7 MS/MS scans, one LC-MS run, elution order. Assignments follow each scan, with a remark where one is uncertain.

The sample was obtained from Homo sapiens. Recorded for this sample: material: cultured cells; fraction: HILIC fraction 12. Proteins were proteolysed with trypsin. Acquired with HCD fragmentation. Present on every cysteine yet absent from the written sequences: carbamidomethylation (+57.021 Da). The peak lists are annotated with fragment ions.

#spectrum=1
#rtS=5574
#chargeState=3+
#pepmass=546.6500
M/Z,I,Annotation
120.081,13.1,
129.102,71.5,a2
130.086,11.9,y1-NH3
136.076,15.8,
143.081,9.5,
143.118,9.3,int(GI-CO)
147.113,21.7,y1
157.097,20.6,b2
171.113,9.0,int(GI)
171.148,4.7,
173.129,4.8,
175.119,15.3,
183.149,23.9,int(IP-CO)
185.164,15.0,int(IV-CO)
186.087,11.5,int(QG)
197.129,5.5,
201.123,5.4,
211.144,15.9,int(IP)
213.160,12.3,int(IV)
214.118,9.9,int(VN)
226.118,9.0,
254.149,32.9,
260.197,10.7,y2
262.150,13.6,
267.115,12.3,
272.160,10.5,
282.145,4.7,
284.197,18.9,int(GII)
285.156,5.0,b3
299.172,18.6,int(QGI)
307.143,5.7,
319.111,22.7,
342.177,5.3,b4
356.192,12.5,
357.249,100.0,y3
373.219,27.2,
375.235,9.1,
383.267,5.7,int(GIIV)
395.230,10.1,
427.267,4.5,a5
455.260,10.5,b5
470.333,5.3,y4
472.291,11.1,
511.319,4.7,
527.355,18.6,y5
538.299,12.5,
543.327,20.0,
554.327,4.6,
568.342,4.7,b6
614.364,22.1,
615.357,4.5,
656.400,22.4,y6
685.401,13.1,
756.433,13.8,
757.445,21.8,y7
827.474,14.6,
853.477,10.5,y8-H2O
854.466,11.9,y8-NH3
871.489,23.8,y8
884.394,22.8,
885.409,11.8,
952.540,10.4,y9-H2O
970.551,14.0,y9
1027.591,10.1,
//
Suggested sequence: GVQGIIVVNTEGIPIK selected as M+1
How sure: 0.90
Precursor neutral mass: 1636.928 Da (M+1 peak); Order not shown by the fragments: G1-V2

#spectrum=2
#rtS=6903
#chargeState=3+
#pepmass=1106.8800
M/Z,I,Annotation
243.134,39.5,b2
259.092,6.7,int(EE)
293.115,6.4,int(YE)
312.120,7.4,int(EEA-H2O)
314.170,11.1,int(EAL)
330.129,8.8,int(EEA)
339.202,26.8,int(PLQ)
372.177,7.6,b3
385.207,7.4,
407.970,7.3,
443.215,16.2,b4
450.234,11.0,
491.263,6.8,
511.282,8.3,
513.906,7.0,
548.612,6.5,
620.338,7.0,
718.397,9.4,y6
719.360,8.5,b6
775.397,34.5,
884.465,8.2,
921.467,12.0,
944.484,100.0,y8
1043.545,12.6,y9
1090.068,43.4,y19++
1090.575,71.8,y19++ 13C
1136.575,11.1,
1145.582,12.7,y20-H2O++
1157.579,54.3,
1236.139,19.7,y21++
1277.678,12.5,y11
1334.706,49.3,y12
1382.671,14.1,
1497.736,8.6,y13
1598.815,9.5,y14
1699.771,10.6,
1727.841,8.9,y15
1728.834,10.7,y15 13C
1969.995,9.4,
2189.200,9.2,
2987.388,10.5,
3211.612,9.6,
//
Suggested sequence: LEEALYEYQ[+0.9840]PLQIETYGPHVPELEMLGR
How sure: 0.75
Could also be: LEEALYEYQPLQ[+0.9840]IETYGPHVPELEMLGR (prob. 0.20)
Precursor neutral mass: 3317.618 Da

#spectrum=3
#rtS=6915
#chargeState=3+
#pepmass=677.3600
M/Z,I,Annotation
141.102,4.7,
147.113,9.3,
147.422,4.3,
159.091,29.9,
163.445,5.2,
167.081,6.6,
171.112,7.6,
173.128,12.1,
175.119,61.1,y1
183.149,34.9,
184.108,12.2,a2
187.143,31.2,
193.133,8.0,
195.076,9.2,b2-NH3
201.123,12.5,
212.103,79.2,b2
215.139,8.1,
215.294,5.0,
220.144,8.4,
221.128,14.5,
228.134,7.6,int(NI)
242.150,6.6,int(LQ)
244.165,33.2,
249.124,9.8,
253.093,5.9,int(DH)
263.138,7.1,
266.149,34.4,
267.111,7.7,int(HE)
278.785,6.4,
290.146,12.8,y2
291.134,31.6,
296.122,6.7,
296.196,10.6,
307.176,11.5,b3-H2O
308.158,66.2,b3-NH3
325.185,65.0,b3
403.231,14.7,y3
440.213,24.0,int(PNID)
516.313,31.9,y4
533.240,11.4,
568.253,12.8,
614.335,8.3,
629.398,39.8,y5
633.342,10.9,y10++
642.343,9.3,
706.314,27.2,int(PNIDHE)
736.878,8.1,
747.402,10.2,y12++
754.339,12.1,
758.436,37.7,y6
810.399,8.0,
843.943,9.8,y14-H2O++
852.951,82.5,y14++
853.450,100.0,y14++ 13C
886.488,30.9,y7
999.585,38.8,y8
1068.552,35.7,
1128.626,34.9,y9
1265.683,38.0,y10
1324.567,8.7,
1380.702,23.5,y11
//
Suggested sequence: NPLPNIDHELQELLIDR selected as M+1
How sure: 0.75
Could also be: NPLPN[+0.9840]IDHELQELLIDR (prob. 0.15)
Precursor neutral mass: 2029.058 Da (M+1 peak)

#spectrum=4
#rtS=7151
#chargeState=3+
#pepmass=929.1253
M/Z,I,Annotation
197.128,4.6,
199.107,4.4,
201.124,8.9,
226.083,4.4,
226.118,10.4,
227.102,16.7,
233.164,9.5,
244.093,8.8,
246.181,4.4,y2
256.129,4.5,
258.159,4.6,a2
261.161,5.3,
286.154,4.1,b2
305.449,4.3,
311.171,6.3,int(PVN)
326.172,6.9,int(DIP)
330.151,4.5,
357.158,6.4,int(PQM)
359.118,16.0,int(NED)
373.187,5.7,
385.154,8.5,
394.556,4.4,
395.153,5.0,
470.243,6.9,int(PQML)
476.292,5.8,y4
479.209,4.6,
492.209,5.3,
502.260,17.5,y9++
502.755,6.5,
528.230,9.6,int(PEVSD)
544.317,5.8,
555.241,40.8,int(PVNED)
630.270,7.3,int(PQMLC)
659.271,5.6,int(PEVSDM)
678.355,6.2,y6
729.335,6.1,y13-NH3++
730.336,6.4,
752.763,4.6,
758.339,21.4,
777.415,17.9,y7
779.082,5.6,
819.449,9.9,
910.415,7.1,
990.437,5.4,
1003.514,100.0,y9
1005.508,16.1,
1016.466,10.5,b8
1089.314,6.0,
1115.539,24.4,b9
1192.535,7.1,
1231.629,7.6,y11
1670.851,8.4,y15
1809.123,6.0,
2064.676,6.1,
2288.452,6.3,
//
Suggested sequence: WVTPQMLCVPVNEDIPEVSDMVVK
How sure: 0.90
Precursor neutral mass: 2784.354 Da; Order not shown by the fragments: W1-V2, T3-C8, P10-E13, D14-I15, P16-E17, S19-D20, M21-V22, V23-K24

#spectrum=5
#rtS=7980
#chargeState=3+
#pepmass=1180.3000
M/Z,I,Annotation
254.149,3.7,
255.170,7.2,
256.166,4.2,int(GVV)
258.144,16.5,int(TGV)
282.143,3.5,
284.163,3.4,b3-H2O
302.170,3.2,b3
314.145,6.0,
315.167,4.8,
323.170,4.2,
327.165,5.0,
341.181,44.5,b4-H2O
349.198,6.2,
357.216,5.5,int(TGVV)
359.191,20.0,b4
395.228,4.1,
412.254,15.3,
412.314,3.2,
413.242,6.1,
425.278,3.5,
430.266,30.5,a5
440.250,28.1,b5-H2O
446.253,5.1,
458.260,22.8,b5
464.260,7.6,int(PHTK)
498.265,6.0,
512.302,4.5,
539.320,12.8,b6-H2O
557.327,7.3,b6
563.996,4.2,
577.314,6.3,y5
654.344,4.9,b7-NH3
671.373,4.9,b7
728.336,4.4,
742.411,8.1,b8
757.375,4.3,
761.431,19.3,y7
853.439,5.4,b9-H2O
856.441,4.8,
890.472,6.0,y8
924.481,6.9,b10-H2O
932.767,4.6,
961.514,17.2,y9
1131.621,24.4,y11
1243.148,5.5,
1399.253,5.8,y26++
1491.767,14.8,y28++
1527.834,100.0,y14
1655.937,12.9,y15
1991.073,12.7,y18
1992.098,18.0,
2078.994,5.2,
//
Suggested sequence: SLTGVVNAQ[+0.9840]ALTSAFSPHTKPWIGLAEALGTLMR
How sure: 0.70
Could also be: SLTGVVNAQALTSAFSPHTKPWIGLAEALGTLMR selected as M+1 (prob. 0.20)
Precursor neutral mass: 3537.878 Da

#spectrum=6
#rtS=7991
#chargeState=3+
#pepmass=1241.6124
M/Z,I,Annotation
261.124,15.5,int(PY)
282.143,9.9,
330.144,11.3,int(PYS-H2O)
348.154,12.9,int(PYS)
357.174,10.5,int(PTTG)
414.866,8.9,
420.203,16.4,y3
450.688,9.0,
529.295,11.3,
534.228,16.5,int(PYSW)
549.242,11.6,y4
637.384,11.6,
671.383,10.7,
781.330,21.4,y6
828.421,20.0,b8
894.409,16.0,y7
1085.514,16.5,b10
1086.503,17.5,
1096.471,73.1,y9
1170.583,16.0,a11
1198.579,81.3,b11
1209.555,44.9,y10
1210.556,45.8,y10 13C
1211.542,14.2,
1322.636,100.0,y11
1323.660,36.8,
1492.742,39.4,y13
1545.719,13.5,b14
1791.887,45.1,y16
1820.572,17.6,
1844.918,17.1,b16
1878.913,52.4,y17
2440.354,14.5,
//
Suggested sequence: IIGDGTRDPCLPYSWISPTTGIIISDLTMEMNR
How sure: 0.90
Precursor neutral mass: 3721.815 Da; Order not shown by the fragments: I1-D8, P9-C10, P12-S14, W15-I16, P18-T20, G21-I22, S25-D26, T28-M29, M31-R33

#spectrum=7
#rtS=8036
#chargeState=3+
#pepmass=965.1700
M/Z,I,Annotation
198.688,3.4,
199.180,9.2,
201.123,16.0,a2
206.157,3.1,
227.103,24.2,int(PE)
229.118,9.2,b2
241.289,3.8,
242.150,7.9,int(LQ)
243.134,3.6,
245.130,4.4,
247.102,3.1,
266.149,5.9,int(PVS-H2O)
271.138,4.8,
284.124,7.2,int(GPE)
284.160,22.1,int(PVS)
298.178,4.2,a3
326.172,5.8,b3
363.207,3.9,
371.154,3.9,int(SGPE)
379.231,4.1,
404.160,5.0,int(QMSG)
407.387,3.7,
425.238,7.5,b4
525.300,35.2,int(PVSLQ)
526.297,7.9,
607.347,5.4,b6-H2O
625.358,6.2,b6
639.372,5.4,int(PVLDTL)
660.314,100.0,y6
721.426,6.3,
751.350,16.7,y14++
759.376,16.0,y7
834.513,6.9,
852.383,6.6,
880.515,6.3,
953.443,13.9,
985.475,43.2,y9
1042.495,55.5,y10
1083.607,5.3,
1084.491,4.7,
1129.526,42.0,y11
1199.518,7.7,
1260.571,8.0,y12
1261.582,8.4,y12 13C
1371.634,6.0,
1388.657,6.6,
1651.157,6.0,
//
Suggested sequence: EVPVSLQPVLDTLLQMSGPEVPMGAER selected as M+1
How sure: 0.90
Precursor neutral mass: 2892.488 Da (M+1 peak); Order not shown by the fragments: E1-V2, S5-L6, Q7-L13, L14-Q15, P19-E20, P22-R27